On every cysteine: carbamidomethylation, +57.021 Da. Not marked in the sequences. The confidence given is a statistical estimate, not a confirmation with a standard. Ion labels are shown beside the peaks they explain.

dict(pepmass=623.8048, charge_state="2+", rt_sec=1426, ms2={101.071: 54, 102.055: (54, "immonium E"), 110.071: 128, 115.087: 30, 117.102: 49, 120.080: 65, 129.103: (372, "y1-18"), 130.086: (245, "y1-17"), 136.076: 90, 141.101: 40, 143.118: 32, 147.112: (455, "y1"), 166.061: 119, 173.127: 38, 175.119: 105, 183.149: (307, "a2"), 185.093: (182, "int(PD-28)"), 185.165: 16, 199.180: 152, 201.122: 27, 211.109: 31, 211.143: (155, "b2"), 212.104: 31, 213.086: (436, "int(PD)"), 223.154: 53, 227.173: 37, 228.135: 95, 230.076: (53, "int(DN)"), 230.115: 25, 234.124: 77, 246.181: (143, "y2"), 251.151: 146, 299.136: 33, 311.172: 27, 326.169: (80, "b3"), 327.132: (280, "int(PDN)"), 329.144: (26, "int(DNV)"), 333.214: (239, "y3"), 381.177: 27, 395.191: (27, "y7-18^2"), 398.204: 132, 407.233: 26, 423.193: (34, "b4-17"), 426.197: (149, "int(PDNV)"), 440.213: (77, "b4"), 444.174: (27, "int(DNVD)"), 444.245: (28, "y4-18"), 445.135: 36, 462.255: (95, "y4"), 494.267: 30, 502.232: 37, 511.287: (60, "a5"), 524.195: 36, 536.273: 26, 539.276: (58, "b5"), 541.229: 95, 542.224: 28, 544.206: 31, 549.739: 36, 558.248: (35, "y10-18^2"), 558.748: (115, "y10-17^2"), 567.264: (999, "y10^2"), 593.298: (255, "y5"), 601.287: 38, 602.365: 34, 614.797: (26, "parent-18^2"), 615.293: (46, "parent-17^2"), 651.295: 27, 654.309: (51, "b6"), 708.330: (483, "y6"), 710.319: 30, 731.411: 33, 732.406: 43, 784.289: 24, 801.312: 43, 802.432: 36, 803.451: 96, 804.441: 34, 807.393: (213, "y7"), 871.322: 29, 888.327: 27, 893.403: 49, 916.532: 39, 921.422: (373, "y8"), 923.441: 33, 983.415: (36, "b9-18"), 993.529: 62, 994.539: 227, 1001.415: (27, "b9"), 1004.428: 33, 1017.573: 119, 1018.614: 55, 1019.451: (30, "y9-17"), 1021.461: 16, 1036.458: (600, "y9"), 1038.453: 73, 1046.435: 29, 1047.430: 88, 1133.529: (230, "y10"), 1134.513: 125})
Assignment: LPDNVDMESVK (very high, 99%)
Modifications: none
Chemical formula: C52H87N13O20S
Theoretical neutral mass: 1245.5911 Da
Precursor mass error: +3.2 ppm
Share of listed intensity explained: 67%
Bonds covered: 10 of 10
Neutral mass: 1245.595 Da
Order not shown by the fragments: none

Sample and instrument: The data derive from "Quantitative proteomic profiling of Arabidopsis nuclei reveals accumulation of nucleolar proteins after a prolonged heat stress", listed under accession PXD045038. Sampled organism(s): Arabidopsis thaliana. Conditions of this sample: strain: Col-0; material: seedling nuclei; time: 15-day-old seedlings; medium: MS medium with 1% sucrose; extract: nuclear protein extract. Proteolytic enzyme: trypsin. Which instrument? Q Exactive Plus.